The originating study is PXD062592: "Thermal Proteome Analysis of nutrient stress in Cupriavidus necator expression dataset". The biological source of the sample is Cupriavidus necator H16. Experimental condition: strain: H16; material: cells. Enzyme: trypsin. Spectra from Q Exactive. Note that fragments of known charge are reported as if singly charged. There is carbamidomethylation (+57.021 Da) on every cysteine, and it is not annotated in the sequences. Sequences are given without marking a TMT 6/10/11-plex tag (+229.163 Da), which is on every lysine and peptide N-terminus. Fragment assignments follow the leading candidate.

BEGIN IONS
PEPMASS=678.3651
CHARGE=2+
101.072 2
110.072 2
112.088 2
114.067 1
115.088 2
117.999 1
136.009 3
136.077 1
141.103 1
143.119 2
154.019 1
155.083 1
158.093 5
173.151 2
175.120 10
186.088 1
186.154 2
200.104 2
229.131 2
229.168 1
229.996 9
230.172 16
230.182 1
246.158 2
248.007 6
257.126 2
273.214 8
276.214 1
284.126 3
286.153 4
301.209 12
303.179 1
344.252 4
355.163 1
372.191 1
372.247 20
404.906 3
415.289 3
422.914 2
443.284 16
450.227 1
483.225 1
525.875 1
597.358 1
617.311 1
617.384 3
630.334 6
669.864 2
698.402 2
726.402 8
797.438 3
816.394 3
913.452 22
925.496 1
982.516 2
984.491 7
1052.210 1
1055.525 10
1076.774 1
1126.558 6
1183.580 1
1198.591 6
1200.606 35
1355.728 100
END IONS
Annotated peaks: [(175.120, "y1+"), (246.158, "y2+"), (303.179, "y3+"), (630.334, "y7+"), (816.394, "y9+"), (913.452, "y10+"), (984.491, "y11+"), (1055.525, "y12+"), (301.209, "b1+"), (372.247, "b2+"), (443.284, "b3+"), (597.358, "b5+"), (726.402, "b6+"), (797.438, "b7+"), (925.496, "b8+"), (982.516, "b9+"), (158.093, "y1-NH3+"), (229.131, "y2-NH3+"), (286.153, "y3-NH3+"), (273.214, "a1+"), (344.252, "a2+"), (415.289, "a3+"), (698.402, "a6+"), (1355.728, "prec+"), (186.088, "internal GAG"), (200.104, "internal AGA"), (257.126, "internal AQG"), (284.126, "internal PGE"), (355.163, "internal APGE"), (483.225, "internal PGEAQ"), (101.072, "imm Q"), (112.088, "imm R-NH3"), (230.172, "tag ion")]
Match: AAAPGEAQGAGAR
Posterior probability: 99%
Modified residues: only the fixed ones; Chemical formula: C53[13C]4H95N18[15N]O19; Calculated mass: 1354.7156 Da; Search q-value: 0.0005; Source protein: Pseudouridine synthase (H16_A2309, Q0K9B6); Protein's organism: Cupriavidus necator